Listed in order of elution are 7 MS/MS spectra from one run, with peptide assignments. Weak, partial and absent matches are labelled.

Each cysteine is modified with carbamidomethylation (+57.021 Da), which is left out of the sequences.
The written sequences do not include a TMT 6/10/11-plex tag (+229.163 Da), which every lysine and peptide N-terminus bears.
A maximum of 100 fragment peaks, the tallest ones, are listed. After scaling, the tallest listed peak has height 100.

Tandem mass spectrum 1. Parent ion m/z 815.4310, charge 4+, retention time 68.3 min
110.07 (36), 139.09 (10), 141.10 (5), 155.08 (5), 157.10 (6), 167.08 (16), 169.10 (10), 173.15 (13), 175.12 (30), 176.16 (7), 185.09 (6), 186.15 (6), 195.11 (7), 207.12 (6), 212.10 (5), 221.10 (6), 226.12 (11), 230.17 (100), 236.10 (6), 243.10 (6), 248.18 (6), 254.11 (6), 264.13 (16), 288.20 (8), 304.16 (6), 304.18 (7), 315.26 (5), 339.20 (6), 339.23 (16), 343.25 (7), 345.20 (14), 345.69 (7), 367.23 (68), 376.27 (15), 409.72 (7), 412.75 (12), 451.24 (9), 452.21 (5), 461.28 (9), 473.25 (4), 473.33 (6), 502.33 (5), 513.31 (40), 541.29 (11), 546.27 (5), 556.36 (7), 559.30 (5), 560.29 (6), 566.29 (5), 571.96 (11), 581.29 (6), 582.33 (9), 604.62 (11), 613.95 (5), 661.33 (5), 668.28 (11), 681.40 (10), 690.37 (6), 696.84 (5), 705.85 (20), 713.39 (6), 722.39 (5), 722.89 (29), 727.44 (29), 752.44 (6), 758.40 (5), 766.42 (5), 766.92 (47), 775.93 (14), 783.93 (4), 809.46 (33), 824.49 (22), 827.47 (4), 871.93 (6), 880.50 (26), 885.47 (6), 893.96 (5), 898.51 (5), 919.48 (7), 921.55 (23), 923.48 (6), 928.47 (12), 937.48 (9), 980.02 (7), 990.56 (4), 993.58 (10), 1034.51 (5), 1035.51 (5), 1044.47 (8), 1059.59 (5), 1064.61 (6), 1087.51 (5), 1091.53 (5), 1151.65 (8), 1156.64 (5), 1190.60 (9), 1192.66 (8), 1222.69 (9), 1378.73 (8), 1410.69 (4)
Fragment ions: 175.12 = y1+, 230.17 = cleaved tag, 345.20 = b1+, 412.75 = y7++, 461.28 = y8++, 473.25 = b2+, 502.33 = y4+, 560.29 = b3+, 727.44 = y6+, 824.49 = y7+, 921.55 = y8+, 928.47 = b14-H3PO4++, 990.56 = y9-H2O+, 1192.66 = y11+
Possible identities:
#1 N(deam)QSPT(ph)EAEKPASSSLPSSPPPQLLTR [tentative]
#2 NQS(ph)PTEAEKPASSSLPSSPPPQLLTR picked at isotope +1 [doubtful]
#3 NQSPT(ph)EAEKPASSSLPSSPPPQLLTR picked at isotope +1 [doubtful]
#4 NQSPTEAEKPASSSLPSS(ph)PPPQLLTR picked at isotope +1 [doubtful]
Source protein: Nuclear pore complex protein Nup88 (NUP88, Q99567)
Neutral mass: 3257.695 Da

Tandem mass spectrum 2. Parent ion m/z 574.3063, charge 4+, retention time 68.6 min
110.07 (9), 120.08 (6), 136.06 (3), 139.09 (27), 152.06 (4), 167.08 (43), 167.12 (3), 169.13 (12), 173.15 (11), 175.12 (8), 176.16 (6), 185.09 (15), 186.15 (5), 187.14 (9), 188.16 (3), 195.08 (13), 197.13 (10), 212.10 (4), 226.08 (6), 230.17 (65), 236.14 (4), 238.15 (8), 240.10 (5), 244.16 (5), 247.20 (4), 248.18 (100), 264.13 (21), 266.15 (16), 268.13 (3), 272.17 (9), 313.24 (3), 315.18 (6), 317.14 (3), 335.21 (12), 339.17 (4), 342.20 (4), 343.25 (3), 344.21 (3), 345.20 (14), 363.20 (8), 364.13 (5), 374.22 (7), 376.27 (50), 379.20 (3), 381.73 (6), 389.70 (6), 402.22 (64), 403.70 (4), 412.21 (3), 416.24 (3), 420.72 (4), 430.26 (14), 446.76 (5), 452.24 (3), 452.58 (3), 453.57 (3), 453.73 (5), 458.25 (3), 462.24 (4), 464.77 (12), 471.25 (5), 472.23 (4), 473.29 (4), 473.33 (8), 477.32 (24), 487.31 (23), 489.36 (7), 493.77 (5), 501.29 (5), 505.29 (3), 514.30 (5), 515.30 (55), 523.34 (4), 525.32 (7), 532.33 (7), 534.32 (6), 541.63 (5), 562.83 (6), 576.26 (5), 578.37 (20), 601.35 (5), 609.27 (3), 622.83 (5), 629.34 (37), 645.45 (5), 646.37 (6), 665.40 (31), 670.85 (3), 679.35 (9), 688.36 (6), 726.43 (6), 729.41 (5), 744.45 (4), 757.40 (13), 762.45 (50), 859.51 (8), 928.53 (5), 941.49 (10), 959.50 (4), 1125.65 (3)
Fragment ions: 167.08 = int(PS-H2O), 169.13 = int(PV-CO), 185.09 = int(PS), 197.13 = int(PV), 230.17 = cleaved tag, 345.20 = b1+, 364.13 = int(PVS(ph)), 374.22 = a2+, 376.27 = y1+, 381.73 = y5++, 402.22 = b2+, 430.26 = y6++, 464.77 = y7-H3PO4++, 477.32 = y2+, 487.31 = a3+, 514.30 = y8-H3PO4++, 515.30 = b3+, 562.83 = y9-H3PO4++, 578.37 = y3+, 601.35 = a4+, 629.34 = b4+, 665.40 = y4+, 729.41 = a5+, 744.45 = y5-H2O+, 757.40 = b5+, 762.45 = y5+, 859.51 = y6+, 928.53 = y7-H3PO4+, 941.49 = b7-H2O+, 959.50 = b7+
Possible identities:
#1 DGLNQTTIPVS(ph)PPSTTK [confident]
Precursor mass error: -0.5 ppm
Source protein: La-related protein 4 (LARP4, Q71RC2)
Neutral mass: 2293.196 Da
Stretches of unproven order: I8-S11

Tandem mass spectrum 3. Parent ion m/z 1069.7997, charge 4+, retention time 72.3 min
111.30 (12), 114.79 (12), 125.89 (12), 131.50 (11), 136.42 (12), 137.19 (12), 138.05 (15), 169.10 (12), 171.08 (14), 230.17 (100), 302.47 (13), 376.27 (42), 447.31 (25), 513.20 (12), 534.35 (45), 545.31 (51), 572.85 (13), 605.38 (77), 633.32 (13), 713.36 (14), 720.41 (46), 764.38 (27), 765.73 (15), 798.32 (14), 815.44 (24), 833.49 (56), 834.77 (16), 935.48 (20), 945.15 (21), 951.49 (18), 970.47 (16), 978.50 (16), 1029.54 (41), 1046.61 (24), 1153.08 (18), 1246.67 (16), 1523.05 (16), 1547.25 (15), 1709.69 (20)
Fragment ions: 169.10 = int(AP), 230.17 = cleaved tag, 376.27 = y1+, 447.31 = y2+, 534.35 = y3+, 545.31 = b3+, 605.38 = y4+, 720.41 = y5+, 764.38 = b14-H3PO4++, 815.44 = b7+, 833.49 = y6+, 1029.54 = b9+, 1046.61 = y9+, 1153.08 = b22-H3PO4++, 1246.67 = y11+
Possible identities:
#1 SLDGAAAVDSADRS(ph)PRPTSAPAITQGQVAEGGVLDASAK picked at isotope +1 [leaning]
#2 SLDGAAAVDSADRSPRPTS(ph)APAITQGQVAEGGVLDASAK picked at isotope +1 [doubtful]
#3 SLDGAAAVDS(ph)ADRSPRPTSAPAITQGQVAEGGVLDASAK picked at isotope +1 [doubtful]
Source protein: Protein 4.1 (EPB41, P11171)
Neutral mass: 4275.170 Da (M+1 peak)

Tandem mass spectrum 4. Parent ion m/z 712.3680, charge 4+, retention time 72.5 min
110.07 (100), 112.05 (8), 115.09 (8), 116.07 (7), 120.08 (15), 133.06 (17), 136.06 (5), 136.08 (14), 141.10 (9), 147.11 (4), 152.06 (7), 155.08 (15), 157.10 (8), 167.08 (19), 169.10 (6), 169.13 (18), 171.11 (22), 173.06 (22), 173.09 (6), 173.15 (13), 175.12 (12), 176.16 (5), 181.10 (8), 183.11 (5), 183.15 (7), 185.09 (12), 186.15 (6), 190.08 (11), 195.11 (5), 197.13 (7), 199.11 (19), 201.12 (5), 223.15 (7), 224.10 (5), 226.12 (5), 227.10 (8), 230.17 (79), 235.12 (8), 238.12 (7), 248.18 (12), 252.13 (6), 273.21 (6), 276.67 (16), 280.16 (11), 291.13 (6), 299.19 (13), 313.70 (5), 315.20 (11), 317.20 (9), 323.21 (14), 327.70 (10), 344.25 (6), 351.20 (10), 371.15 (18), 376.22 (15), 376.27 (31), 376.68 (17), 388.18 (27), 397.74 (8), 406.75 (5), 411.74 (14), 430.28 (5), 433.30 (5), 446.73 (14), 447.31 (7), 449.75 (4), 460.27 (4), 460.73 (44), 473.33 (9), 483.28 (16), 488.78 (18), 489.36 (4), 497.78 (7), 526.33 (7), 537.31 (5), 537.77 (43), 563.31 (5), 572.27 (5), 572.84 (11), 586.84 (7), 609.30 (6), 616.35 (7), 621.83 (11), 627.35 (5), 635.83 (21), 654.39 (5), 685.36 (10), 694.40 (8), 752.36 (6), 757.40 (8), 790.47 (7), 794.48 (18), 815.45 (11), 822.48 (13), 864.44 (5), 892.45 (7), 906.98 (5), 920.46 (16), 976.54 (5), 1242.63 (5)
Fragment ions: 110.07 = imm. H, 133.06 = y1+, 141.10 = int(PA-CO), 155.08 = int(GP), 157.10 = int(PS-CO), 167.08 = int(PS-H2O), 169.10 = int(PA), 169.13 = int(PV-CO), 171.11 = int(GL), 173.06 = y2-NH3+, 173.09 = int(TA), 181.10 = int(PT-H2O), 183.11 = int(VT-H2O), 185.09 = int(PS), 190.08 = y2+, 197.13 = int(PV), 199.11 = int(PT), 201.12 = int(VT), 226.12 = int(AGP), 230.17 = cleaved tag, 235.12 = int(HP), 252.13 = int(PGP), 291.13 = y3+, 299.19 = b4-H3PO4++, 327.70 = b5-H3PO4++, 351.20 = int(PGPV), 371.15 = y4-NH3+, 376.22 = b6-H3PO4++, 376.68 = b5++, 388.18 = y4+, 411.74 = b7-H3PO4++, 460.27 = b8-H3PO4++, 460.73 = b7++, 488.78 = b9-H3PO4++, 526.33 = b3-H3PO4+, 537.31 = b10-H3PO4++, 537.77 = b9++, 572.27 = y6+, 586.84 = b11-H3PO4++, 635.83 = b11++, 654.39 = b5-H3PO4+, 752.36 = b5+, 815.45 = b16-H3PO4++, 822.48 = b7-H3PO4+, 864.44 = b16++, 892.45 = a7+, 920.46 = b7+, 976.54 = b9-H3PO4+
Possible identities:
#1 RAS(ph)AGPAPGPVVTAEGLHPSLPSPTGN [confident]
Precursor mass error: +3.6 ppm
Source protein: TBC1 domain family member 10B (TBC1D10B, Q4KMP7)
Neutral mass: 2845.443 Da
Termini: one end was not made by the enzyme
Stretches of unproven order: R1-G5, P6-A7, P8-G9, P10-V11, V12-G16, L17-L21, P22-S23

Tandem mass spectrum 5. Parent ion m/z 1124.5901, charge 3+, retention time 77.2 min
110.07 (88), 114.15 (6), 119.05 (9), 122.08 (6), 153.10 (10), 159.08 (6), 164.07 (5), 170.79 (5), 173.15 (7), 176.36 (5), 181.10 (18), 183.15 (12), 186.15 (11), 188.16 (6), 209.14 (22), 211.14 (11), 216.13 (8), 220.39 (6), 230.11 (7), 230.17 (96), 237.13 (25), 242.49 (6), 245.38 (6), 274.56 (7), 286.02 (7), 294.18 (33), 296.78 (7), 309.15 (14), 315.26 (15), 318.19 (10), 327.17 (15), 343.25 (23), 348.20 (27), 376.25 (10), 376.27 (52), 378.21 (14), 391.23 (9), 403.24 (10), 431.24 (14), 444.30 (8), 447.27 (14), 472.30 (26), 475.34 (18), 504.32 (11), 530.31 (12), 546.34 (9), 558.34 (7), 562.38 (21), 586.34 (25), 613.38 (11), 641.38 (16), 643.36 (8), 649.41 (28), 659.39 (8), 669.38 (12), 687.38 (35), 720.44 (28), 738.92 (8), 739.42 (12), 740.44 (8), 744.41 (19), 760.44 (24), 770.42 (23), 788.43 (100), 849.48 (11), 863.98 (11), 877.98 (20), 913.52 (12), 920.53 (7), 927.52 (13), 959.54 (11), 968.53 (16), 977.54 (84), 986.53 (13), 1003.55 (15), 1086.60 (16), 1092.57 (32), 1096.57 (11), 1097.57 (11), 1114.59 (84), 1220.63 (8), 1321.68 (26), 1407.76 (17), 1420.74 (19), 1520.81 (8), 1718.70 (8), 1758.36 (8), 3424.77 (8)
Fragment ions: 110.07 = imm. H, 159.08 = int(AS), 183.15 = int(PL-CO), 209.14 = int(HV-CO), 211.14 = int(PL), 230.11 = int(TQ), 230.17 = cleaved tag, 237.13 = int(HV), 309.15 = int(PTQ-H2O), 315.26 = a1+, 327.17 = int(PTQ), 343.25 = b1+, 348.20 = int(PLH), 376.27 = y1+, 444.30 = a2+, 447.27 = int(PLHV), 472.30 = b2+, 475.34 = y2+, 558.34 = a3+, 562.38 = y3+, 586.34 = b3+, 649.41 = y4+, 659.39 = a4+, 669.38 = b4-H2O+, 687.38 = b4+, 720.44 = y5+, 760.44 = a5+, 770.42 = b5-H2O+, 788.43 = b5+, 849.48 = y6+, 877.98 = b14-H3PO4++, 920.53 = y7+, 927.52 = b15-H3PO4++, 959.54 = y8-H2O+, 968.53 = b7-H2O+, 977.54 = y8+, 986.53 = b7+, 1086.60 = a8+, 1092.57 = y9+, 1096.57 = b8-H2O+, 1097.57 = b8-H2O+ 13C, 1114.59 = b8+, 1220.63 = y10+, 1321.68 = y11+, 1407.76 = b11-H3PO4+, 1420.74 = y12+
Possible identities:
#1 LENTTPTQPLT(ph)PLHVVTQN(deam)GAEASSVK [fairly confident]
Precursor mass error: +1.7 ppm
Source protein: Zinc finger protein 609 (ZNF609, O15014)
Neutral mass: 3370.748 Da
Stretches of unproven order: P6-T7, P9-V15

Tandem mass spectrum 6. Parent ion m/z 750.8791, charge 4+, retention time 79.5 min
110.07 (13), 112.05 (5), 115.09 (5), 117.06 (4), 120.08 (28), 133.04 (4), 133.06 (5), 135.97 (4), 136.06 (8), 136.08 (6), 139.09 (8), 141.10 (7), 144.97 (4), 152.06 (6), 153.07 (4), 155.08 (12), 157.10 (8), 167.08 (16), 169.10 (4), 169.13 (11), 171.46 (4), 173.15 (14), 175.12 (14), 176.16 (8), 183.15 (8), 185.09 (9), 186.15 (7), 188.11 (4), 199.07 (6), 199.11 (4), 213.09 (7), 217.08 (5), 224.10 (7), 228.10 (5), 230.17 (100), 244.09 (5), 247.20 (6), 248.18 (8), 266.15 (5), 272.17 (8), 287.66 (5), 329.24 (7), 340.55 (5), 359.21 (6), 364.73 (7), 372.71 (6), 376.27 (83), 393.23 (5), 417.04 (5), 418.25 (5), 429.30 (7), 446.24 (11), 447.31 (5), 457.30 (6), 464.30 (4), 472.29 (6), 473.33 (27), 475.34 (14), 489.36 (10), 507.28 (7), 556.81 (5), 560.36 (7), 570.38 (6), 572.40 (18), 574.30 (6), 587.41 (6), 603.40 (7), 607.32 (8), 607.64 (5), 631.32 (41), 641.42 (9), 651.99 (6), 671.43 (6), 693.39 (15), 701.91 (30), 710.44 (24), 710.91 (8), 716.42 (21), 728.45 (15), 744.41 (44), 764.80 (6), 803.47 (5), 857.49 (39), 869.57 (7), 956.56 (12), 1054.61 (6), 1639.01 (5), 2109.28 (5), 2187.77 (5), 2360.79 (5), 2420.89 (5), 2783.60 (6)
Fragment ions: 133.04 = imm. C(cam), 230.17 = cleaved tag, 364.73 = y5-H3PO4++, 376.27 = y1+, 418.25 = a2+, 446.24 = b2+, 475.34 = y2+, 572.40 = y3+, 574.30 = b3+, 631.32 = b4+, 641.42 = y4-H3PO4+, 716.42 = a5+, 728.45 = y5-H3PO4+, 744.41 = b5+, 857.49 = b6+, 956.56 = b7+
Possible identities:
#1 TDQGILVTNQDACALASSVSS(ph)PVK picked at isotope +1 [fairly confident]
Source protein: MAX gene-associated protein (MGA, Q8IWI9)
Neutral mass: 2999.487 Da (M+1 peak)
Stretches of unproven order: T1-D2, T8-S21

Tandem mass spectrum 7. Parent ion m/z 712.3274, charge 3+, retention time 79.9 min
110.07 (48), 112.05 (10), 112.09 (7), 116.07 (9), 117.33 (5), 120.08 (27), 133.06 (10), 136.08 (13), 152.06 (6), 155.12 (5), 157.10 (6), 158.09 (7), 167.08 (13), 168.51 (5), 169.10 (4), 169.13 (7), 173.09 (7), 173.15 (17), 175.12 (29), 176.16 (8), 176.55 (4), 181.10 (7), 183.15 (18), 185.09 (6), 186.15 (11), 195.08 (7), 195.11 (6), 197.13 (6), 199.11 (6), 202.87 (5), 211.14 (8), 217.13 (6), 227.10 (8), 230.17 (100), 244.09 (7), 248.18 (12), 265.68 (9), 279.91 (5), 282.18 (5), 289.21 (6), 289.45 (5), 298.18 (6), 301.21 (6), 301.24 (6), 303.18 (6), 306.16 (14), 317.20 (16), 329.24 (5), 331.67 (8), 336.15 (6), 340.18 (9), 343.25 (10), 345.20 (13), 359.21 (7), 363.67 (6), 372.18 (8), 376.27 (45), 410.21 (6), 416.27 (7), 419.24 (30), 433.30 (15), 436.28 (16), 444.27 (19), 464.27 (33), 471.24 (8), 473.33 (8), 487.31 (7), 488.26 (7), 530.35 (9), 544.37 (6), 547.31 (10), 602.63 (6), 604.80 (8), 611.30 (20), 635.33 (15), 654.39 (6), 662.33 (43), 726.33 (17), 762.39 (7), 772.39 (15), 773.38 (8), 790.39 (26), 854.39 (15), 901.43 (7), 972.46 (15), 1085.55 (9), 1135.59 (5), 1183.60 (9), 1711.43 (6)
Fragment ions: 110.07 = imm. H, 112.09 = imm. R-NH3, 120.08 = imm. F, 158.09 = y1-NH3+, 175.12 = y1+, 230.17 = cleaved tag, 282.18 = int(PLA), 289.21 = a1+, 317.20 = b1+, 419.24 = y3+, 436.28 = a2+, 464.27 = b2+, 488.26 = y4-H3PO4+, 547.31 = b3-CH4SO+, 611.30 = b3+, 635.33 = y5-H3PO4+, 662.33 = b4-CH4SO+, 726.33 = b4+, 772.39 = y6-H3PO4+, 790.39 = b5-CH4SO+, 854.39 = b5+, 901.43 = y7-H3PO4+, 972.46 = y8-H3PO4+, 1085.55 = y9-H3PO4+
Possible identities:
#1 SFM(ox)DQPLAEHFS(ph)PFR picked at isotope +1 [confident]
Source protein: S-phase kinase-associated protein 2 (SKP2, Q13309)
Neutral mass: 2133.960 Da (M+1 peak)
Stretches of unproven order: P6-S12, P13-F14

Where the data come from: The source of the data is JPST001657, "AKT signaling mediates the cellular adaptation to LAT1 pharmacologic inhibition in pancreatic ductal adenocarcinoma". In terms of species, the sample is from Homo sapiens. The study asks how pancreatic cancer cells adapt to pharmacologic inhibition of the amino acid transporter LAT1. MIA PaCa-2 cells were treated with the LAT1 inhibitor JPH203, and a second experiment combined it with the AKT inhibitor MK-2206. Each experiment is one TMT-multiplexed set: the phosphoproteomics set was enriched by IMAC and run as several fractions, and the combination set was run as two runs. Proteins were proteolysed with trypsin. The spectra were recorded on Q Exactive.